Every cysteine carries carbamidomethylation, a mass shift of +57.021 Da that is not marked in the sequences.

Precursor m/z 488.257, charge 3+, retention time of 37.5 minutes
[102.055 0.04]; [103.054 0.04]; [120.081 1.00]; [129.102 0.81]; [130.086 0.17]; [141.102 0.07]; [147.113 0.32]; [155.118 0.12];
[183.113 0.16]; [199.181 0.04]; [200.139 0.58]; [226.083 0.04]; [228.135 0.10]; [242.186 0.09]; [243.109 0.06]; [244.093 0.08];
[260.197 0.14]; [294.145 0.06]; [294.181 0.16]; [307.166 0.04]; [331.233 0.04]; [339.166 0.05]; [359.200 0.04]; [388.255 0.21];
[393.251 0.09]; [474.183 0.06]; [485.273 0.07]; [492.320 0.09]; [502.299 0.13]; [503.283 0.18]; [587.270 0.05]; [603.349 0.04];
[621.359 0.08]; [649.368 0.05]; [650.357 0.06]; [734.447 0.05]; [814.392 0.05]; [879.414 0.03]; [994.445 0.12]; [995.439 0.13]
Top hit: NLLKDDDFNGALK [0.99]
Modifications: none | Chemical formula: C64H103N17O22 | Backbone bonds with an ion: 9 of 12 | Protein's organism: Helicobacter pylori
Identified fragments:
mz,ion
120.08,F immonium
129.10,y1-H2O
130.09,y1-NH3
147.11,y1
200.14,a2
228.14,b2
242.19,y2-H2O
243.11,NGA internal
260.20,y2
331.23,y3
388.26,y4
474.18,KDDD internal
485.27,y5-NH3
502.30,y5
649.37,y6
814.39,b7
879.41,y8
994.45,y9

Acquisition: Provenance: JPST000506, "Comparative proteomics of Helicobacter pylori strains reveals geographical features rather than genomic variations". The sample: organism: Helicobacter pylori. The digesting enzyme was trypsin.